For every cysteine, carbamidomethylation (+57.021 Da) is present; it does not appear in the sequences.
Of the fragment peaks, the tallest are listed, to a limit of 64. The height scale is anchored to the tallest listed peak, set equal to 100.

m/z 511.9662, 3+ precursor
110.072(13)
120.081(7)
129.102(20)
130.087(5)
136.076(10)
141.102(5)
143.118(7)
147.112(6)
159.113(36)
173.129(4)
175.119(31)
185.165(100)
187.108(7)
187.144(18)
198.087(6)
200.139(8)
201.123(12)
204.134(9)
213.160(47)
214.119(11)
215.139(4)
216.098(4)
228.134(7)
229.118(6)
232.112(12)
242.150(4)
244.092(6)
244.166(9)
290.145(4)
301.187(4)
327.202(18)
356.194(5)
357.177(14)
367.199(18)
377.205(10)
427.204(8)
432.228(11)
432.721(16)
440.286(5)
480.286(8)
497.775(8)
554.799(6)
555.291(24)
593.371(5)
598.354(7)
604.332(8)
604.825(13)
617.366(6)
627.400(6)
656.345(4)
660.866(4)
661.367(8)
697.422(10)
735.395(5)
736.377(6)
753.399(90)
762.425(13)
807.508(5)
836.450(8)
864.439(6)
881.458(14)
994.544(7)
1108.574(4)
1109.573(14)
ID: LVIVN(deam)LQPTKHDR
Reliability: 80%
Also possible: LVIVNLQPTKHDR as its M+1 isotope (confidence 10%)
Either deamidation, or the instrument picked a heavier isotope.
Taxon: Homo sapiens
Precursor neutral mass: 1532.877 Da
Identified fragments for the leading candidate: 110.072 = imm H, 175.119 = y1, 185.165 = a2, 201.123 = N(deam)L-CO internal, 213.160 = b2, 229.118 = N(deam)L internal, 242.150 = LQ internal, 290.145 = y2, 327.202 = PTK internal, 357.177 = N(deam)LQ internal, 377.205 = y6++, 427.204 = y3, 432.228 = y7-H2O++, 432.721 = y7-NH3++, 497.775 = y8++, 555.291 = y4, 604.825 = y10++, 656.345 = y5, 661.367 = y11++, 735.395 = y6-H2O, 736.377 = y6-NH3, 753.399 = y6, 864.439 = y7-NH3, 881.458 = y7, 994.544 = y8, 1109.573 = y9

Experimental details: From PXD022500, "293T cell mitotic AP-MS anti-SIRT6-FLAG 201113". The sample was sourced from Homo sapiens. The sample: strain: HEK293T; material: cells; treatment: paclitaxel (mitotic arrest); time: mitosis; medium: DMEM with 10% fetal bovine serum; extract: anti-FLAG immunoprecipitation, in-gel digest. Protease used: trypsin. Recorded with HCD fragmentation (instrument: Q Exactive HF).